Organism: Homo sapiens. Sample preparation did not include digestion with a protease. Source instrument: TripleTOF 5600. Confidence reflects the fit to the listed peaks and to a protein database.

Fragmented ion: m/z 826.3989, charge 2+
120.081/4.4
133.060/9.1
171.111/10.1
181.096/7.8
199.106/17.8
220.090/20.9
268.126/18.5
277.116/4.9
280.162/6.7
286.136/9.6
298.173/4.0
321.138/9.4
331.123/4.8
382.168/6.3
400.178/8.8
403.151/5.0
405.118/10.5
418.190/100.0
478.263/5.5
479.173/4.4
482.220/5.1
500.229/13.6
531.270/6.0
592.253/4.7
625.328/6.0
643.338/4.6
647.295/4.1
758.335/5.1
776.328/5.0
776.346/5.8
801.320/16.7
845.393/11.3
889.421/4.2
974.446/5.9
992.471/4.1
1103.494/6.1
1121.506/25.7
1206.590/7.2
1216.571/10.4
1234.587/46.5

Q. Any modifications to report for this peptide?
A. No.

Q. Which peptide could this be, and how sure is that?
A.
1. FPTPSISDFEIPTSN (prob. 99%)

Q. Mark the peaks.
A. y1 = 133.06; y2 = 220.09; y3 = 321.14; y4 = 418.19; y5 = 531.27; b6 = 643.34; b8 = 845.39; b9 = 992.47; b10 = 1121.51; b11 = 1234.59; y4-H2O = 400.18; b6-H2O = 625.33; b9-H2O = 974.45; b10-H2O = 1103.49; b11-H2O = 1216.57; a11 = 1206.59; PT-CO internal = 171.11; PT-H2O internal = 181.10; PT internal = 199.11; TPS-H2O internal = 268.13; FE internal = 277.12; PSI-H2O internal = 280.16; TPS internal = 286.14; PSI internal = 298.17; SDFE internal = 479.17; PSISD internal = 500.23; PSISDF internal = 647.30; immonium F = 120.08

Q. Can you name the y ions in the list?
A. y1, y2, y3, y4 and y5.